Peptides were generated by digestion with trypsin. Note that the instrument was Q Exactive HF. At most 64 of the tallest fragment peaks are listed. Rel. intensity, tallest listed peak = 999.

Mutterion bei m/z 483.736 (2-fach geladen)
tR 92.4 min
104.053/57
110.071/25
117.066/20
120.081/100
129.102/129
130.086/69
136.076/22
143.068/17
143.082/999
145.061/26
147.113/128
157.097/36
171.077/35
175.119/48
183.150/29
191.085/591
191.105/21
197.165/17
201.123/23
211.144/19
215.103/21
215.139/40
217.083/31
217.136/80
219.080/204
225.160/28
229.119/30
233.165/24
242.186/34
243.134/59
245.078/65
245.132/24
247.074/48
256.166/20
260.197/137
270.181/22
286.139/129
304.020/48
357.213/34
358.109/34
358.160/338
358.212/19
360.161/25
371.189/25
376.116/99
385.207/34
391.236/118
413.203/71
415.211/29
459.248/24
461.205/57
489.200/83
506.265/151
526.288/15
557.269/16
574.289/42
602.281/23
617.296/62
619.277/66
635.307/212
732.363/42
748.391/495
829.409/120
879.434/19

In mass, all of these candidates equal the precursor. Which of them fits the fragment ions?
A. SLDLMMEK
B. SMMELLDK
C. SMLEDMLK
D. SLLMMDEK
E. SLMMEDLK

Answer C: SMLEDMLK.

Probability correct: 99%
Explained peaks:
| m/z | ion |
|---|---|
| 147.113 | y(1)+ +K |
| 260.197 | y(2)+ +L |
| 391.236 | y(3)+ +M |
| 506.265 | y(4)+ +D |
| 635.307 | y(5)+ +E |
| 748.391 | y(6)+ +L |
| 879.434 | y(7)+ +M |
| 219.080 | b(2)+ +SM |
| 461.205 | b(4)+ +LE |
| 129.102 | y(1)-H2O+ |
| 130.086 | y(1)-NH3+ |
| 242.186 | y(2)-H2O+ |
| 617.296 | y(5)-H2O+ |
| 191.085 | a(2)+ |
| 215.139 | int(LE-CO) |
| 217.083 | int(ED-CO) |
| 217.136 | int(ML-CO) |
| 243.134 | int(LE) |
| 245.078 | int(ED) |
| 245.132 | int(ML) |
| 247.074 | int(DM) |
| 358.109 | int(EDM-H2O) |
| 358.160 | int(LED) |
| 360.161 | int(DML) |
| 376.116 | int(EDM) |
| 489.200 | int(MLED) |
| 104.053 | immonium M |
Probable second peptide in the scan: SGSEFLPLC[+57.0215]FHR (3+, m/z 483.90): b(2)+ 145.061, y(1)+ 175.119, y(3)+ 459.248, y(4)+ 619.277, y(5)+ 732.363, y(6)+ 829.409